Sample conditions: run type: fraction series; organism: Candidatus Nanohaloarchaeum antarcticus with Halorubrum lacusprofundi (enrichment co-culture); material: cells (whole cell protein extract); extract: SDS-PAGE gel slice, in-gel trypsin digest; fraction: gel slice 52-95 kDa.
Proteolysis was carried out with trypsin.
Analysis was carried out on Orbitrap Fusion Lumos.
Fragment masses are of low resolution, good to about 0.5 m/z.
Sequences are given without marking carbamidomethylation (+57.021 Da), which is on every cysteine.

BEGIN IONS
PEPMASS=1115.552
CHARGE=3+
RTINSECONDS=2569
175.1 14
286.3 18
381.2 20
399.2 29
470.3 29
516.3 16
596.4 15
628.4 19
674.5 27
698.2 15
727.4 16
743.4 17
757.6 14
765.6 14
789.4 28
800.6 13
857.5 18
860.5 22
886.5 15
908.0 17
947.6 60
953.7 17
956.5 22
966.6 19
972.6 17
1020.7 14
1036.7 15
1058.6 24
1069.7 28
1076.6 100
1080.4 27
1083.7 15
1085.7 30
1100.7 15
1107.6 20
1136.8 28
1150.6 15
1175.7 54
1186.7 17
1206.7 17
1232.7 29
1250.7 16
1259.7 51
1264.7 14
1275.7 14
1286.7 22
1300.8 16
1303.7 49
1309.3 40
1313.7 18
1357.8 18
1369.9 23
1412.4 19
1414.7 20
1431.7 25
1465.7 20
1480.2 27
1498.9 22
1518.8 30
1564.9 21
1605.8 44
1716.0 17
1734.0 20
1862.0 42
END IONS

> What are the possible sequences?
AQSLASGELDIIDGLGAQSSQQVESADSAELVR - 99%

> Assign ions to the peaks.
{"y1": 175.1, "y4": 516.3, "y6": 674.5, "b8-NH3": 727.4, "y7": 789.4, "b9": 857.5, "y8": 860.5, "y9": 947.6, "b10": 972.6, "y10-H2O": 1058.6, "y10": 1076.6, "b11 or b22++": 1085.7, "y11": 1175.7, "y12-NH3": 1286.7, "y12": 1303.7, "b13": 1313.7, "y13-NH3": 1414.7, "y13": 1431.7, "y14": 1518.8, "y15": 1605.8, "y16": 1734.0, "y18": 1862.0}